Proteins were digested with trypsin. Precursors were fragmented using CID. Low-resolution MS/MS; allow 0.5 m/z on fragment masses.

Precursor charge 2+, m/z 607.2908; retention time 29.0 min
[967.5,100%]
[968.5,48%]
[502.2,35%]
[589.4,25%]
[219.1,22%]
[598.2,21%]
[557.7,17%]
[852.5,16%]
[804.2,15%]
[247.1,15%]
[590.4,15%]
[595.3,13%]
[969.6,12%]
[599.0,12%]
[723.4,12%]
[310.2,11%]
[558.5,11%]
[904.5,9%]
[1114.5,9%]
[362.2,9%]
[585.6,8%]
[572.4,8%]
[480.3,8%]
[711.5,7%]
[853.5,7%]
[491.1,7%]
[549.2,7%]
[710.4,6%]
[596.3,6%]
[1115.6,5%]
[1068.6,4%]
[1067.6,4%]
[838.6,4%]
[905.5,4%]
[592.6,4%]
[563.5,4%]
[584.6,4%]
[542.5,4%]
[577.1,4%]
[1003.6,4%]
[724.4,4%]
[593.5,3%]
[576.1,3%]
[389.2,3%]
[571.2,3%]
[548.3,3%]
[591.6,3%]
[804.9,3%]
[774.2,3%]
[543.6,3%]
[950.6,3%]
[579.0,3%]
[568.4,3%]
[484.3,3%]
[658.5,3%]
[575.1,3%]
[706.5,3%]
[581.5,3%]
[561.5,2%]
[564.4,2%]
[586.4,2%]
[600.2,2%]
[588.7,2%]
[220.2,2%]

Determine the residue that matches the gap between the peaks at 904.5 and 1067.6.
Between the peaks lies a gap of 163.1, matching tyrosine (Y), for which the residue mass is 163.1.

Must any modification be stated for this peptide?
No, nothing to report.

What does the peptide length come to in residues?
Number of residues: 10.

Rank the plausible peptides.
VFDEQDGIYK - 99%

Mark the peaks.
y8 at 967.5, y8 isotope at 968.5, a2 at 219.1, parent-18(2+) at 598.2, y9(2+) at 557.7, y7 at 852.5, b2 at 247.1, y5 at 595.3, y6 at 723.4, y2 at 310.2, b8 at 904.5, y9 at 1114.5, b3 at 362.2, y4 at 480.3, y7 isotope at 853.5, b4 at 491.1, y5 isotope at 596.3, y9 isotope at 1115.6, b9 at 1067.6, b8 isotope at 905.5, y6 isotope at 724.4, y8(2+) at 484.3